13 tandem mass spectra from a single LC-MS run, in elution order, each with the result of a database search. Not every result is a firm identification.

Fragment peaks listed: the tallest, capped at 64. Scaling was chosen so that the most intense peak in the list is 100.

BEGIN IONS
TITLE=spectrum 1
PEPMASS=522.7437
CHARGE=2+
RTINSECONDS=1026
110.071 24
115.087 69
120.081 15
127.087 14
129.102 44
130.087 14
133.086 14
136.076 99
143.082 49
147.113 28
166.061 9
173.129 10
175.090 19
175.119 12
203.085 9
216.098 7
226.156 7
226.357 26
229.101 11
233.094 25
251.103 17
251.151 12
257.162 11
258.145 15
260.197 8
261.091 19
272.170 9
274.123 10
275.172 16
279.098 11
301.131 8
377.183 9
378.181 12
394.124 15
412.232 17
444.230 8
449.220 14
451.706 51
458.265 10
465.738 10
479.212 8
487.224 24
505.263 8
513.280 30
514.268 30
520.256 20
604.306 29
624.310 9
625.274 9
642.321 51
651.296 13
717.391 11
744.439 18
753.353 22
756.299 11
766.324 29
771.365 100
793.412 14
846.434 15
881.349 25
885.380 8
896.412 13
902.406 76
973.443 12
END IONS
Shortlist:
1) AAMEETHQK | high
Modified residues: none; Chemical formula: C42H69N13O16S; Bond coverage: 8 of 8; From protein: Myosin phosphatase Rho-interacting protein (MPRIP, Q6WCQ1)
Assignments: 147.113 y1 | 275.172 y2 | 412.232 y3 | 513.280 y4 | 642.321 y5 | 771.365 y6 | 902.406 y7 | 451.706 y7(2+) | 973.443 y8 | 487.224 y8(2+) | 143.082 b2 | 274.123 b3 | 129.102 y1-18 | 130.087 y1-17 | 257.162 y2-18 | 258.145 y2-17 | 624.310 y5-18 | 753.353 y6-18 | 377.183 y6-18(2+) | 885.380 y7-17 | 881.349 b8-17 | 115.087 a2 | 175.090 int AM-28 | 203.085 int AM | 233.094 int ME-28 | 261.091 int ME | 110.071 imm H

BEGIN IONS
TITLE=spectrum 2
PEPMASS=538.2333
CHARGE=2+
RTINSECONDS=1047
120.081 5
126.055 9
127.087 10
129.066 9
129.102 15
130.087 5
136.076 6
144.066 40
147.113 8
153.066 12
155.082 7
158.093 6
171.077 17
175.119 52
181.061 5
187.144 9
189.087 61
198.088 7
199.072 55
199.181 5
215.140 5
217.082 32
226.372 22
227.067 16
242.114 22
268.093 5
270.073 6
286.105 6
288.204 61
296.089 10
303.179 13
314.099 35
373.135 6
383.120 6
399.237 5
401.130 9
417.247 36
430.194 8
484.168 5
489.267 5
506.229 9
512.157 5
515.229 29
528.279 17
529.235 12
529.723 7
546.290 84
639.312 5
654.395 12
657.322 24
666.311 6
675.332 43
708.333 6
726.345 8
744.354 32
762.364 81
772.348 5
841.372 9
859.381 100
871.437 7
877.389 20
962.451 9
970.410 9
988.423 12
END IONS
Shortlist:
1) DTD(-h2o)SEEEIR | medium
2) DTDS(-h2o)EEEIR | very low
Assignments, assuming the first: 175.119 y1 | 288.204 y2 | 417.247 y3 | 546.290 y4 | 675.332 y5 | 762.364 y6 | 859.381 y7 | 430.194 y7(2+) | 217.082 b2 | 314.099 b3 | 401.130 b4 | 158.093 y1-17 | 399.237 y3-18 | 528.279 y4-18 | 657.322 y5-18 | 744.354 y6-18 | 841.372 y7-18 | 199.072 b2-18 | 296.089 b3-18 | 383.120 b4-18 | 189.087 a2 | 286.105 a3 | 373.135 a4 | 529.723 precursor-17(2+)

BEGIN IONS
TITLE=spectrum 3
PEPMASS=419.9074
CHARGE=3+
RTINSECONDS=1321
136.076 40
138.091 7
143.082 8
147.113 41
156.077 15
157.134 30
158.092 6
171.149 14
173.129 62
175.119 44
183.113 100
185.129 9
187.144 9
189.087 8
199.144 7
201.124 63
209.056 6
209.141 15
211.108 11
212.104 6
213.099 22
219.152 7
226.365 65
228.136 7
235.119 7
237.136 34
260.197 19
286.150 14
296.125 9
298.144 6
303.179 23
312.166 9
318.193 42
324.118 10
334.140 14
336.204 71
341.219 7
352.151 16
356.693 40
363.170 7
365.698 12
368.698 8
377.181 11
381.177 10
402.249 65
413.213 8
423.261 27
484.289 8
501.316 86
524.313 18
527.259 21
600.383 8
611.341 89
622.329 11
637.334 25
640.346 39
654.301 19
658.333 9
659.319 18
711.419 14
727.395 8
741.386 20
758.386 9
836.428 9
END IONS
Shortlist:
1) HVVPNE(-h2o)VVVQR | fairly high
Modified residues: dehydration on E6; Chemical formula: C56H92N18O15; Bond coverage: 8 of 10
Assignments: 175.119 y1 | 303.179 y2 | 402.249 y3 | 501.316 y4 | 600.383 y5 | 711.419 y6 | 237.136 b2 | 336.204 b3 | 658.333 b6 | 158.092 y1-17 | 286.150 y2-17 | 484.289 y4-17 | 318.193 b3-18 | 209.141 a2

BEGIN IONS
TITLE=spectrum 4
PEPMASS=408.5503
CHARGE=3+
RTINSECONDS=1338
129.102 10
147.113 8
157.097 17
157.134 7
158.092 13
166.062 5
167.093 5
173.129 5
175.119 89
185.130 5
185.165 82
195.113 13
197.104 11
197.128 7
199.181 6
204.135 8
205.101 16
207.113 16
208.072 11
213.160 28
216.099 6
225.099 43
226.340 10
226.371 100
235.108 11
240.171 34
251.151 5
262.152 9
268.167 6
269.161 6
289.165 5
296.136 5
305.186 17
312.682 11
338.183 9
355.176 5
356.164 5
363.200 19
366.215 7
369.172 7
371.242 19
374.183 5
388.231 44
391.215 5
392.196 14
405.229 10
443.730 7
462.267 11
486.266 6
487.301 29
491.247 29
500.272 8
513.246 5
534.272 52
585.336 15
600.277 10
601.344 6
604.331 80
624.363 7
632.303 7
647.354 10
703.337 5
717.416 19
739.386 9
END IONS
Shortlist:
1) SHLFDHVVNR | high
Modified residues: none; Chemical formula: C54H82N18O15; Bond coverage: 8 of 9; From protein: Unconventional myosin-VI (MYO6, Q9UM54)
Assignments: 175.119 y1 | 289.165 y2 | 388.231 y3 | 487.301 y4 | 624.363 y5 | 312.682 y5(2+) | 739.386 y6 | 443.730 y7(2+) | 500.272 y8(2+) | 225.099 b2 | 338.183 b3 | 600.277 b5 | 369.172 b6(2+) | 158.092 y1-17 | 197.104 a2 | 513.246 int HLFD

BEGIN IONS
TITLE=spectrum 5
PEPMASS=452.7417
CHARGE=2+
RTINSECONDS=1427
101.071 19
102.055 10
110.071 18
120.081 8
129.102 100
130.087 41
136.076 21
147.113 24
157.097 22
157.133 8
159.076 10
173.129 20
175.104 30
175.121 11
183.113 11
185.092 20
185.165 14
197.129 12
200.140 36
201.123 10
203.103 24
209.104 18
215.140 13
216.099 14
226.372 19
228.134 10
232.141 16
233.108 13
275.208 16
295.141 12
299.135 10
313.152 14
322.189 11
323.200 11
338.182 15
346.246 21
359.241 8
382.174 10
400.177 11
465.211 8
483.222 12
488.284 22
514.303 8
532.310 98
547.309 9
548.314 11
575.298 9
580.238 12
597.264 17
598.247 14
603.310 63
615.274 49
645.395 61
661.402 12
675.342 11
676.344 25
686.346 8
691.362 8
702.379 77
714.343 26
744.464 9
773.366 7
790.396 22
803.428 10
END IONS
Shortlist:
1) TTVDELAR | high
Modified residues: none; Chemical formula: C37H65N11O15; Bond coverage: 6 of 7; From protein: Plectin (PLEC, Q15149)
Assignments: 175.121 y1 | 359.241 y3 | 488.284 y4 | 603.310 y5 | 702.379 y6 | 803.428 y7 | 203.103 b2 | 185.092 b2-18 | 102.055 imm E

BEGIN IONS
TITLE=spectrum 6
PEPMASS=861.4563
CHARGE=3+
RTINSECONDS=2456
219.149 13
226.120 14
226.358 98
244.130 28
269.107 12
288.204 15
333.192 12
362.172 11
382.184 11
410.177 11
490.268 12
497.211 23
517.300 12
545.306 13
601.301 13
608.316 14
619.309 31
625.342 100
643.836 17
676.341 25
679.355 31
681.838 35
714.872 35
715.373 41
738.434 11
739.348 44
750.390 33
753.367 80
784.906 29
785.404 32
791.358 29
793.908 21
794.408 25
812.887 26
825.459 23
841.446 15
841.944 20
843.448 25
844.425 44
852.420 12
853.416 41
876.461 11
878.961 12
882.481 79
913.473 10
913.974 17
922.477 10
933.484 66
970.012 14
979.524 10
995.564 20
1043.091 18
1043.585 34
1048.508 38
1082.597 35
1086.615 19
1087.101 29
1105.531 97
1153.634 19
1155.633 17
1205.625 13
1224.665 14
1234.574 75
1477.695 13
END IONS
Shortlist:
1) GSQHSPTRPPVAAAAASLGSLPGPGAAR via the M+1 peak | fairly high
Modified residues: none; Chemical formula: C110H181N37O35; Bond coverage: 12 of 27; From protein: Glucocorticoid-induced transcript 1 protein (GLCCI1, Q86VQ1)
Assignments: 625.342 y7 | 738.434 y8 | 825.459 y9 | 882.481 y10 | 995.564 y11 | 1082.597 y12 | 1153.634 y13 | 1224.665 y14 | 1043.091 y23(2+) | 410.177 b4 | 497.211 b5 | 608.316 b12(2+) | 643.836 b13(2+) | 679.355 b14(2+) | 714.872 b15(2+) | 750.390 b16(2+) | 793.908 b17(2+) | 878.961 b19(2+) | 922.477 b20(2+) | 784.906 b17-18(2+) | 841.446 b18-18(2+) | 913.473 b20-18(2+) | 970.012 b21-18(2+) | 382.184 a4 | 226.120 int PGA | 715.373 b15(2+)+i | 785.404 b17-18(2+)+i | 794.408 b17(2+)+i | 841.944 b18-18(2+)+i | 913.974 b20-18(2+)+i | 1043.585 y23(2+)+i

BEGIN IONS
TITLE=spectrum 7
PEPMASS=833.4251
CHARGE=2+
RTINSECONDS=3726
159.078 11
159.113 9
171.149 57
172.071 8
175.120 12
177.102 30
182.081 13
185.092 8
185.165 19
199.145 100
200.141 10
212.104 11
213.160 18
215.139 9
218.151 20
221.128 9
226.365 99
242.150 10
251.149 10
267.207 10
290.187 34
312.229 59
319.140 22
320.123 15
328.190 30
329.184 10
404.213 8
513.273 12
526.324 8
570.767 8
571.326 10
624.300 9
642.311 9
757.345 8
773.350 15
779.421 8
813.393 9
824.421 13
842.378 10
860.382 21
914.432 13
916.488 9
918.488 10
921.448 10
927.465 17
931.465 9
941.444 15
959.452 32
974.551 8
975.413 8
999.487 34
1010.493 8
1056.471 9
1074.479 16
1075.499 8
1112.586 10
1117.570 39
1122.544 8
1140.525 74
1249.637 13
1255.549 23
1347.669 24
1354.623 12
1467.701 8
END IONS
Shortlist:
1) VVIVDPETGKEMSVY | high
Modified residues: none; Chemical formula: C74H120N16O25S; Bond coverage: 6 of 14; From protein: Plectin (PLEC, Q15149)
Assignments: 182.081 y1 | 914.432 y8 | 1140.525 y10 | 570.767 y10(2+) | 1255.549 y11 | 1354.623 y12 | 1467.701 y13 | 199.145 b2 | 312.229 b3 | 526.324 b5 | 171.149 a2 | 824.421 precursor-18(2+) | 328.190 int IVD | 642.311 int PETGKE

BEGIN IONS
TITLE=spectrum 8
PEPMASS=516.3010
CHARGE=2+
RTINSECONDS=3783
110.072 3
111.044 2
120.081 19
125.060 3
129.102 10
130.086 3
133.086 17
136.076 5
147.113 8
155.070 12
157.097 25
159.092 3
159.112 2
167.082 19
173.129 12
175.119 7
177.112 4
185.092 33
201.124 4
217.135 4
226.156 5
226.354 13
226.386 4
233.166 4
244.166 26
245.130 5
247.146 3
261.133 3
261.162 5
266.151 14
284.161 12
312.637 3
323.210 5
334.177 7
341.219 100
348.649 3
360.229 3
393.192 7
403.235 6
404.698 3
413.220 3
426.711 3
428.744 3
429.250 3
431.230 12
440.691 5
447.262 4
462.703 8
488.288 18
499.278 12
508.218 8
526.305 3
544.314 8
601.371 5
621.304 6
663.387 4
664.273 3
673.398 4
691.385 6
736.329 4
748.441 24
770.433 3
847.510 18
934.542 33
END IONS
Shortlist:
1) PSVFIFPPK | high
Modified residues: none; Chemical formula: C53H78N10O11; Bond coverage: 8 of 8
Assignments: 147.113 y1 | 244.166 y2 | 341.219 y3 | 488.288 y4 | 601.371 y5 | 748.441 y6 | 847.510 y7 | 934.542 y8 | 185.092 b2 | 284.161 b3 | 431.230 b4 | 544.314 b5 | 691.385 b6 | 129.102 y1-18 | 130.086 y1-17 | 226.156 y2-18 | 323.210 y3-18 | 167.082 b2-18 | 266.151 b3-18 | 413.220 b4-18 | 526.305 b5-18 | 770.433 b7-18 | 157.097 a2 | 403.235 a4 | 663.387 a6 | 217.135 int FP-28 | 233.166 int FI-28 | 245.130 int FP | 247.146 int VF | 261.162 int FI | 334.177 int SVF | 360.229 int VFI | 447.262 int SVFI | 120.081 imm F

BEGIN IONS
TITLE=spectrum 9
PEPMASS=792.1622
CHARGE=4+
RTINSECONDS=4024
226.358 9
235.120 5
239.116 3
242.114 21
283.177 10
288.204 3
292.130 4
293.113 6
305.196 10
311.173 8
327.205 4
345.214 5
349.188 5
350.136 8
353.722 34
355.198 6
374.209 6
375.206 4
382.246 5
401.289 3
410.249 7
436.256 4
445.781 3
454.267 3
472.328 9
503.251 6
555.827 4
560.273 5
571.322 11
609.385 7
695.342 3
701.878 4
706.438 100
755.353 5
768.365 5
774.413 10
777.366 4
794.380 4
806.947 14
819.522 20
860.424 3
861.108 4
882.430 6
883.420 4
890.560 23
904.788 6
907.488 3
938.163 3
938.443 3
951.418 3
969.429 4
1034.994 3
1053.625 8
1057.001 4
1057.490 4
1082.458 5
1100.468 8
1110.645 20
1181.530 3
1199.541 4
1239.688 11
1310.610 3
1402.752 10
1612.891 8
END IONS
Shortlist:
1) T(-h2o)TGIVMDSGDGVTHTVPIYEGYALPHAILR | low
2) TT(-h2o)GIVMDSGDGVTHTVPIYEGYALPHAILR | low
Assignments, assuming the first: 288.204 y2 | 401.289 y3 | 472.328 y4 | 609.385 y5 | 305.196 y5(2+) | 706.438 y6 | 353.722 y6(2+) | 819.522 y7 | 890.560 y8 | 445.781 y8(2+) | 1053.625 y9 | 1110.645 y10 | 555.827 y10(2+) | 1239.688 y11 | 1402.752 y12 | 701.878 y12(2+) | 1612.891 y14 | 806.947 y14(2+) | 571.322 y15(3+) | 861.108 y24(3+) | 904.788 y25(3+) | 242.114 b3 | 355.198 b4 | 454.267 b5 | 777.366 b16(2+) | 882.430 b18(2+) | 1057.001 b21(2+) | 436.256 b5-18 | 768.365 b16-18(2+) | 327.205 a4 | 235.120 int PH | 239.116 int TH | 292.130 int GYA | 293.113 int YE | 350.136 int YEG | 374.209 int PIY | 503.251 int PIYE | 560.273 int PIYEG

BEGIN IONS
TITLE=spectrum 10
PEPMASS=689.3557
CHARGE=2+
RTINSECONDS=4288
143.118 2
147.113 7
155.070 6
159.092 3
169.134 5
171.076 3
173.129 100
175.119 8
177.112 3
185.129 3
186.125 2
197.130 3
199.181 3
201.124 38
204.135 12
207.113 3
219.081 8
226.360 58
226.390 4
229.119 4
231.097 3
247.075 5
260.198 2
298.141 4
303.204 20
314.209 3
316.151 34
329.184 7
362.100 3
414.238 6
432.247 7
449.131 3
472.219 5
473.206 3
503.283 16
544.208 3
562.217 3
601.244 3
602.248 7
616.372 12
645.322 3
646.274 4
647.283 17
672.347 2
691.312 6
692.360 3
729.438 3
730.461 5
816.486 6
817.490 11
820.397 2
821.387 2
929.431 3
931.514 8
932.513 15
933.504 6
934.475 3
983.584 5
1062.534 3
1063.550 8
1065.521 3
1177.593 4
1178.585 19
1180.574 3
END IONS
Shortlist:
1) SLDMDSIIAEVK(cam) | low
Assignments: 204.135 y1 | 303.204 y2 | 432.247 y3 | 503.283 y4 | 616.372 y5 | 816.486 y7 | 931.514 y8 | 1177.593 y10 | 201.124 b2 | 316.151 b3 | 562.217 b5 | 186.125 y1-18 | 414.238 y3-18 | 298.141 b3-18 | 544.208 b5-18 | 173.129 a2 | 185.129 int IA | 219.081 int DM-28 | 229.119 int LD | 247.075 int DM | 314.209 int SII | 362.100 int DMD

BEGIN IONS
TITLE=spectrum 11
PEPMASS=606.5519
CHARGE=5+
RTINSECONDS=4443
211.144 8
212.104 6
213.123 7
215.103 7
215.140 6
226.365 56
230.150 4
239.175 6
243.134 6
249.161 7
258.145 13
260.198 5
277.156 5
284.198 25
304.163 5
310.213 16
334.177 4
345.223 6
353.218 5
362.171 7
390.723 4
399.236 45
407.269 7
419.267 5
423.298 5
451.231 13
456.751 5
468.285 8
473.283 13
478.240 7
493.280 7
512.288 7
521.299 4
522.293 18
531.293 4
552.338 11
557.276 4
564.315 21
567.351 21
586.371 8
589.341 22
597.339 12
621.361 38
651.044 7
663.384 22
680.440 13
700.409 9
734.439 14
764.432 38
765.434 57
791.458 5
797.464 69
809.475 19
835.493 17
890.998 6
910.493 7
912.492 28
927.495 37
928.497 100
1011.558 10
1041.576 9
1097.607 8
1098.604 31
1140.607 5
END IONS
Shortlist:
1) VALSLLGSHKPLILQHENLETIVDFIK via the M+1 peak | fairly high
Modified residues: none; Chemical formula: C140H231N35O39; Bond coverage: 10 of 26; From protein: TBC1 domain family member 1 (TBC1D1, Q86TI0)
Assignments: 260.198 y2 | 407.269 y3 | 522.293 y4 | 621.361 y5 | 734.439 y6 | 835.493 y7 | 1011.558 y17(2+) | 284.198 b3 | 552.338 b11(2+) | 651.044 b18(3+) | 765.434 b21(3+) | 353.218 b4-18 | 258.145 int LGS | 362.171 int VDF

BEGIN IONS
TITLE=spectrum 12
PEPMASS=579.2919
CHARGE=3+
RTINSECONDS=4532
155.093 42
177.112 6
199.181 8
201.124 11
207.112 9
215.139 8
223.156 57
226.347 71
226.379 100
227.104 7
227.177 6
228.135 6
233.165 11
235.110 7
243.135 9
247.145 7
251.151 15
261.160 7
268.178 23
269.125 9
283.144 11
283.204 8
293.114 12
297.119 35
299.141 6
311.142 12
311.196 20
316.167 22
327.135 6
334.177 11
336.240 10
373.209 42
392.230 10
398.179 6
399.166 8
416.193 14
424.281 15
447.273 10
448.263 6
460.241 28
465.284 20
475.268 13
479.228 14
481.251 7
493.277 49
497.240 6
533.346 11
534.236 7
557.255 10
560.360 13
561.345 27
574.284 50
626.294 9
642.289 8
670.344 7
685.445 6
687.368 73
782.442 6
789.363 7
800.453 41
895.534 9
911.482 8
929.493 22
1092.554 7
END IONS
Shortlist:
1) FSVFYYEILNSPEK | high
Modified residues: none; Chemical formula: C84H118N16O24; Bond coverage: 9 of 13
Assignments: 373.209 y3 | 460.241 y4 | 574.284 y5 | 687.368 y6 | 800.453 y7 | 929.493 y8 | 1092.554 y9 | 235.110 b2 | 334.177 b3 | 557.255 y5-17 | 670.344 y6-17 | 782.442 y7-18 | 911.482 y8-18 | 316.167 b3-18 | 626.294 b5-18 | 789.363 b6-18 | 207.112 a2 | 497.240 int SVFY

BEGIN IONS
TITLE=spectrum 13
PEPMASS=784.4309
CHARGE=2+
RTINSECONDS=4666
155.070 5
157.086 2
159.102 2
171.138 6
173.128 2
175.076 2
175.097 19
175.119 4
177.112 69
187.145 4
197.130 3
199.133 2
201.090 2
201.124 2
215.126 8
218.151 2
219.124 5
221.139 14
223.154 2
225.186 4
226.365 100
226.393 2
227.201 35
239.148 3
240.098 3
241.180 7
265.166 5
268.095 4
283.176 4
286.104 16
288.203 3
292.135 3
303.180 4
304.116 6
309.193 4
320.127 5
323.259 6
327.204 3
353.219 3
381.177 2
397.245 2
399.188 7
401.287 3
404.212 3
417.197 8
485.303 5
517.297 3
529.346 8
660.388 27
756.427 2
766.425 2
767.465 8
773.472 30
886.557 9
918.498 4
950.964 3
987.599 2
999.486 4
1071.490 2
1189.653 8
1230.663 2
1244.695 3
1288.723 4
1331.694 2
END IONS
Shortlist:
1) SYKDSTLIMQLLR | high
Modified residues: none; Chemical formula: C69H118N18O21S; Bond coverage: 9 of 12
Assignments: 175.119 y1 | 288.203 y2 | 401.287 y3 | 529.346 y4 | 660.388 y5 | 773.472 y6 | 886.557 y7 | 987.599 y8 | 1189.653 y10 | 485.303 y8-18(2+)

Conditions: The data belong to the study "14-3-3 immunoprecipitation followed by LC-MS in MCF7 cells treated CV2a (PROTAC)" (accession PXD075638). The sample is from Homo sapiens. Experimental condition: strain: MCF7; material: cells; extract: pan-14-3-3 immunoprecipitation. The sample was digested using trypsin. For these measurements the instrument was Orbitrap Exploris 480 and fragmentation was done by HCD.